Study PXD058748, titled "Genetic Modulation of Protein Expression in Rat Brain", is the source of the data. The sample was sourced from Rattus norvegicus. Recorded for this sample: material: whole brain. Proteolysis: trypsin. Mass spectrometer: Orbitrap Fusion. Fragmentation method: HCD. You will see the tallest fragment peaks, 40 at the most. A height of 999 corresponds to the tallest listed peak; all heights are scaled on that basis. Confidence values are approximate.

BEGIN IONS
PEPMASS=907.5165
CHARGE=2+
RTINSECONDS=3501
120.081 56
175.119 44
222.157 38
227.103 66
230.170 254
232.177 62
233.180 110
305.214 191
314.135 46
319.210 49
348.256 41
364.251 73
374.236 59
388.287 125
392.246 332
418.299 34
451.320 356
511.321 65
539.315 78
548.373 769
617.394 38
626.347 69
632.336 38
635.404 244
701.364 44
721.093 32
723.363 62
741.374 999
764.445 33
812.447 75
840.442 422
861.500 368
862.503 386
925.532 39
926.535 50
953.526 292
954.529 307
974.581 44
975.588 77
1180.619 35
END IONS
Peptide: (+304.21)-SFSDVLPESPK(+304.21) - secure
Theoretical neutral mass: 1813.0119 Da; Share of listed intensity explained: 83%; Bond coverage: 10 of 10; Protein: GTPase activating Rap/RanGAP domain-like 3 (Garnl3, A0A8I5ZUD1); Location: 525-535; Organism: Rattus norvegicus
Fragment matches: 120.081 -> immonium F, 227.103 -> internal PE, 305.214 -> tag ion, 314.135 -> internal PES, 364.251 -> a1, 392.246 -> b1, 451.320 -> y1, 511.321 -> a2, 539.315 -> b2, 548.373 -> y2, 617.394 -> y3-H2O, 626.347 -> b3, 635.404 -> y3, 723.363 -> b4-H2O, 741.374 -> b4, 764.445 -> y4, 812.447 -> a5, 840.442 -> b5, 861.500 -> y5, 862.503 -> y5 isotope, 925.532 -> a6, 953.526 -> b6, 954.529 -> b6 isotope, 974.581 -> y6